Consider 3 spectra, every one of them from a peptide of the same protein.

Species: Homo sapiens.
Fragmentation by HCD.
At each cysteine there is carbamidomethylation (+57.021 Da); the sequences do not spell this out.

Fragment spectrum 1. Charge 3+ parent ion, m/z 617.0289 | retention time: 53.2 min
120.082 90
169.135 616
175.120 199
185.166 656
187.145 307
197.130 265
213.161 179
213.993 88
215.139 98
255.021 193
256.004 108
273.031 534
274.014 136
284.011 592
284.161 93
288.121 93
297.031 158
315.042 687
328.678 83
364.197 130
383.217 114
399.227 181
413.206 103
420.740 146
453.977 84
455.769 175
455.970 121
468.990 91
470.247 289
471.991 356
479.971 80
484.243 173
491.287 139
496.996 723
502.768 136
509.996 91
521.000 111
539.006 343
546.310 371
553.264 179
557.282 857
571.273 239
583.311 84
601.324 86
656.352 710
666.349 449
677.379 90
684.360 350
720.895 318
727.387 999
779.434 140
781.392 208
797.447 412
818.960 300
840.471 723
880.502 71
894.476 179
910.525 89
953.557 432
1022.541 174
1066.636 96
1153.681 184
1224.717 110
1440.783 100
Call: LVPVSEASIIIAVSSAHR, probability 0.99
Assignments:
| m/z | ion |
|---|---|
| 169.14 | int VP-28 |
| 175.12 | y1 |
| 185.17 | a2 |
| 197.13 | int VP |
| 213.16 | b2 |
| 284.16 | int PVS |
| 288.12 | int SEA |
| 328.68 | y6^2 |
| 364.20 | y7^2 |
| 383.22 | y3 |
| 413.21 | int PVSE |
| 420.74 | y8^2 |
| 470.25 | y4 |
| 484.24 | int PVSEA |
| 546.31 | y16^3 |
| 557.28 | y5 |
| 571.27 | int PVSEAS |
| 656.35 | y6 |
| 677.38 | y13^2 |
| 720.90 | y14^2 |
| 727.39 | y7 |
| 818.96 | y16^2 |
| 840.47 | y8 |
| 953.56 | y9 |
| 1066.64 | y10 |
| 1153.68 | y11 |
| 1224.72 | y12 |
| 1440.78 | y14 |

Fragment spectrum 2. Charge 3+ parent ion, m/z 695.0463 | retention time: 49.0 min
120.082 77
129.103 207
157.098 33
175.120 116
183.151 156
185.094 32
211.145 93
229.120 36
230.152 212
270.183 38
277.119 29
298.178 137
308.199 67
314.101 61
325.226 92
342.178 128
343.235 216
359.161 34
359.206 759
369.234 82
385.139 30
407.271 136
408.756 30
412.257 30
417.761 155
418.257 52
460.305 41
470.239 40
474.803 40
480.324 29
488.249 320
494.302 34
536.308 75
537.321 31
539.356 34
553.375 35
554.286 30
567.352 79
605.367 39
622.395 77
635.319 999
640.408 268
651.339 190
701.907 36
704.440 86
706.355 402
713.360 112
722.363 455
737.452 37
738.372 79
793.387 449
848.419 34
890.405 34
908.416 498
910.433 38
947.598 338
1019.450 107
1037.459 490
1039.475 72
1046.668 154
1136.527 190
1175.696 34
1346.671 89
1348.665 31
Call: TKLPLSPPLVEDSAFEPSR, probability 0.99
Assignments:
| m/z | ion |
|---|---|
| 120.08 | imm(F) |
| 157.10 | int SP-28 |
| 175.12 | y1 |
| 183.15 | int LP-28 |
| 185.09 | int SP |
| 211.15 | int LP |
| 229.12 | int VE |
| 230.15 | b2 |
| 277.12 | int FE |
| 298.18 | int PLS |
| 308.20 | int PPL |
| 325.23 | b3-18 |
| 342.18 | y3-17 |
| 343.24 | b3 |
| 359.21 | y3 |
| 369.23 | b7^2 |
| 408.76 | b8-18^2 |
| 417.76 | b8^2 |
| 470.24 | y4-18 |
| 488.25 | y4 |
| 536.31 | int PPLVE |
| 553.38 | b5 |
| 554.29 | int PLVED |
| 605.37 | int PLSPPL |
| 622.40 | b6-18 |
| 635.32 | y5 |
| 640.41 | b6 |
| 651.34 | int PPLVED |
| 706.36 | y6 |
| 713.36 | y13-18^2 |
| 722.36 | y13^2 |
| 737.45 | b7 |
| 793.39 | y7 |
| 890.41 | y8-18 |
| 908.42 | y8 |
| 947.60 | b9 |
| 1019.45 | y9-18 |
| 1037.46 | y9 |
| 1046.67 | b10 |
| 1136.53 | y10 |
| 1346.67 | y12 |

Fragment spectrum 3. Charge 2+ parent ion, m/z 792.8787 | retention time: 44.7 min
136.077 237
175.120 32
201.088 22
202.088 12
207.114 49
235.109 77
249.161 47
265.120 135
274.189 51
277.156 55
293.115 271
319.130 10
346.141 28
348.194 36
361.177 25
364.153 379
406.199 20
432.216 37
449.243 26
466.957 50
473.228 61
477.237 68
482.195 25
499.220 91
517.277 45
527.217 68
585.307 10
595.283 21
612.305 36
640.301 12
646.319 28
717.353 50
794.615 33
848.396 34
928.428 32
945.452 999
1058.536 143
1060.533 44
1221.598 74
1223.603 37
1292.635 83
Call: YEAYLPMAENEVR, probability 0.99
Assignments:
| m/z | ion |
|---|---|
| 136.08 | imm(Y) |
| 175.12 | y1 |
| 201.09 | int EA |
| 207.11 | int AY-28 |
| 235.11 | int AY |
| 249.16 | int YL-28 |
| 265.12 | a2 |
| 274.19 | y2 |
| 277.16 | int YL |
| 293.12 | b2 |
| 346.14 | b3-18 |
| 348.19 | int AYL |
| 364.15 | b3 |
| 473.23 | y8^2 |
| 477.24 | int EAYL |
| 499.22 | a4 |
| 517.28 | y4 |
| 527.22 | b4 |
| 612.31 | a5 |
| 640.30 | b5 |
| 646.32 | y5 |
| 717.35 | y6 |
| 848.40 | y7 |
| 928.43 | y8-17 |
| 945.45 | y8 |
| 1058.54 | y9 |
| 1221.60 | y10 |
| 1292.64 | y11 |

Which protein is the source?
Molybdopterin synthase catalytic subunit (MOCS2, O96007).

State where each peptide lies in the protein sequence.
TKLPLSPPLVEDSAFEPSR (15-33), YEAYLPMAENEVR (92-104), LVPVSEASIIIAVSSAHR (127-144).

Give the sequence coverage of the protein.
Together they cover 50 out of 188 residues (27%).